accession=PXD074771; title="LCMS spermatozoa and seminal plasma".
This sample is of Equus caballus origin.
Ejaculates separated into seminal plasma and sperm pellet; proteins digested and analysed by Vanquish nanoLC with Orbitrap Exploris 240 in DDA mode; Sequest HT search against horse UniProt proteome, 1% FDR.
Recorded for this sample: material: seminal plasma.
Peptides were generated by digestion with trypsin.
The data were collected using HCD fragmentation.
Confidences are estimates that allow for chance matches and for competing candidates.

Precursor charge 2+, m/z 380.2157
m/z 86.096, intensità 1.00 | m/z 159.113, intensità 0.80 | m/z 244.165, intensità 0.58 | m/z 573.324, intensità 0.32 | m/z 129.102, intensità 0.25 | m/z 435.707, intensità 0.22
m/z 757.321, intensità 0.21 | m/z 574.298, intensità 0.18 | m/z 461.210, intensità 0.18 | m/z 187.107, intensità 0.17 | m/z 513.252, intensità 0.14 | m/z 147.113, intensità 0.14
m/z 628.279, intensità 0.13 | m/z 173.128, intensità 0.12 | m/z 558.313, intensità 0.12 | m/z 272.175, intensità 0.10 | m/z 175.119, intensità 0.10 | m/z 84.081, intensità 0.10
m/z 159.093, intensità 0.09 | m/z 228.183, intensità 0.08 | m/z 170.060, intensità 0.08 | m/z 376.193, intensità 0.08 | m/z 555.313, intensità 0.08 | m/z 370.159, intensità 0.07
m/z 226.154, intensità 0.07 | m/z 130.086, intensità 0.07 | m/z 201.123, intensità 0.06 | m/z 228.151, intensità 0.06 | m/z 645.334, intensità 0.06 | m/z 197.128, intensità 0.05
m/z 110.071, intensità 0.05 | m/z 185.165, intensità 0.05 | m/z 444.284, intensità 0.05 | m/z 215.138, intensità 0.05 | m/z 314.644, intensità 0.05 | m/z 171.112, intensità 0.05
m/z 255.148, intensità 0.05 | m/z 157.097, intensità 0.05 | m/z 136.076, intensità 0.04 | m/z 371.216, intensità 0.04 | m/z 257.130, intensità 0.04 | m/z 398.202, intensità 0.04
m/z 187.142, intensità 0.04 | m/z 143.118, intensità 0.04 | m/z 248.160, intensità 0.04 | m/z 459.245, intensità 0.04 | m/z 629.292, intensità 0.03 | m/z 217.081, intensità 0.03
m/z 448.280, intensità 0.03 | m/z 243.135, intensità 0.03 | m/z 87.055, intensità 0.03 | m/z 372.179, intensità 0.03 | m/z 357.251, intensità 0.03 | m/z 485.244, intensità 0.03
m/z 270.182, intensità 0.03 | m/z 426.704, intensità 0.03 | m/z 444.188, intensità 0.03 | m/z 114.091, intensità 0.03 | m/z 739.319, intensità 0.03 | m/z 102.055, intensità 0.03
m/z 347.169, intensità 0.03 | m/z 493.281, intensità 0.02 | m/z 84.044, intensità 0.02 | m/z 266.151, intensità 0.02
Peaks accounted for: 86.096 is imm. L/I, 159.113 is a2, 244.165 is y2, 573.324 is y5, 129.102 is y1-18, 187.107 is b2, 147.113 is y1, 173.128 is SI-28 internal, 84.081 is imm. K-17, 555.313 is y5-18, 226.154 is y2-18, 130.086 is y1-17, 201.123 is SI internal, 444.284 is y4, 217.081 is ES internal, 357.251 is y3, 102.055 is imm. E, 84.044 is imm. E-18
Call: SVESIPK
Probability: 0.99
Other possibilities: nothing close
PTMs: none
Molecular formula: C33H58N8O12
Calculated mass: 758.4174 Da
Error: -0.8 ppm
Matched intensity: 56%
Cleavages seen: 5 of 6
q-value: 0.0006
Protein match: Alcohol dehydrogenase class-3 (ADH5, P19854)
Stretches of unproven order: S1-V2
Further peaks fit a co-eluting peptide: LGVIEDHSNR (3+, m/z 380.53): 171.112 is b2, 175.119 is y1, 270.182 is b3, 376.193 is y3, 513.252 is y4, 628.279 is y5, 757.321 is y6